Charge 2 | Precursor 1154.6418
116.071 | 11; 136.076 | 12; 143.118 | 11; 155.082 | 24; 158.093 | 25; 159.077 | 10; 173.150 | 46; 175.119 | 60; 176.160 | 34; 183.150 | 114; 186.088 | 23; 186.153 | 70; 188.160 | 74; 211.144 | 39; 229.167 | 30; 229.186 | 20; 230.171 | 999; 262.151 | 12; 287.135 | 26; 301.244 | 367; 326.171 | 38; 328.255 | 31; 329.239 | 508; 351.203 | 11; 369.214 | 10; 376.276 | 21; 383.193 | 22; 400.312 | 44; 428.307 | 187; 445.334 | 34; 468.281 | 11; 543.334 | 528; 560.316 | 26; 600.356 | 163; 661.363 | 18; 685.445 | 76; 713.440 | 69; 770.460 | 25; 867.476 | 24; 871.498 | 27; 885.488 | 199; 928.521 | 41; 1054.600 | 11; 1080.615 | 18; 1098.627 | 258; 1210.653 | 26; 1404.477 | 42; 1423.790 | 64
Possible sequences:
1) [+229.1629]-VVDGLGDPIDGLGPLTGQLSR - confident
PTMs: a TMT 6/10/11-plex tag on the N-terminus | Molecular formula: C98[13C]4H171N26[15N]O33 | Calculated mass: 2307.2637 Da | Mass error: +2.3 ppm | Explained intensity: 90% | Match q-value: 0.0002 | Neutral mass: 2307.269 Da | Order taken from the database: P8-D10, G11-L12, P14-L15, G17-L19
Identified fragments:
tag ion 230.171
b3 543.334
b1 329.239
a1 301.244
y11 1098.627
b7 885.488
b2 428.307
b4 600.356
internal PI-CO 183.150
a5 685.445
b5 713.440
y14 1423.790
y1 175.119
a2 400.312
y9 928.521
internal PI 211.144
internal DPI 326.171
y8 871.498
b10 1210.653
internal TGQ 287.135
y5 560.316
y1-NH3 158.093
b6 770.460
b7-H2O 867.476
internal GP 155.082
internal GQ 186.088
internal LGDP 383.193
y6 661.363
y11-H2O 1080.615
y2 262.151
internal TG 159.077
internal GPLT 369.214

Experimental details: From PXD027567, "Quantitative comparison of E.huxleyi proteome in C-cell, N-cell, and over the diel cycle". The sample comes from Emiliania huxleyi. The proteins had been digested by trypsin. Setup: Q Exactive HF, HCD.